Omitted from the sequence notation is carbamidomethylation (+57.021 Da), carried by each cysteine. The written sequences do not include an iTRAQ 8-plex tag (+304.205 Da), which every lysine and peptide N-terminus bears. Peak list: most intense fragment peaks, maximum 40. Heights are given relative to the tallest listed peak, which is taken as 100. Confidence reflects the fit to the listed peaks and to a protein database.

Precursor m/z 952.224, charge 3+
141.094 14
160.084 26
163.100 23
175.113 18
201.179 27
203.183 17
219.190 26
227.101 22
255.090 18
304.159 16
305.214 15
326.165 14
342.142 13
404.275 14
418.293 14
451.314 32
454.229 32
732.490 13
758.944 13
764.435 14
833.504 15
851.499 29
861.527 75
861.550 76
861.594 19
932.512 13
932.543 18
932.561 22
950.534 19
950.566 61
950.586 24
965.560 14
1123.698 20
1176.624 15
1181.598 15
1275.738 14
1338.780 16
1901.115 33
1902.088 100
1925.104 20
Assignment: LSTASSVPEVQLSQYVPALEK
Match confidence: good, 90%
Next best: none
Molecular formula: C114[13C]14H212N30[15N]2O40
Calculated mass: 2853.5949 Da
Bonds covered: 6 of 20
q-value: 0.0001
Protein match: Eukaryotic translation initiation factor 3 subunit A (Ahy_B06g081995, A0A444YMJ1)
Location: 428-448
Observed mass: 2853.650 Da
Order not shown by the fragments: S2-S5, S6-V7, P8-E9, V10-V16, P17-E20
Ion assignments:
451.31	y1
861.53	y5
418.29	b1
764.44	b5
950.53	b7
1176.62	b9
932.54	b7-H2O
454.23	internal PEVQ

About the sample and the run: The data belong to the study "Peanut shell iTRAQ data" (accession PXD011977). Source organism: Arachis hypogaea. Recorded for this sample: run type: fraction series; material: shell; extract: high-pH reversed-phase peptide fraction; itraq channels: mixed treatment conditions. Digestion protease: trypsin. Data were collected on TripleTOF 5600.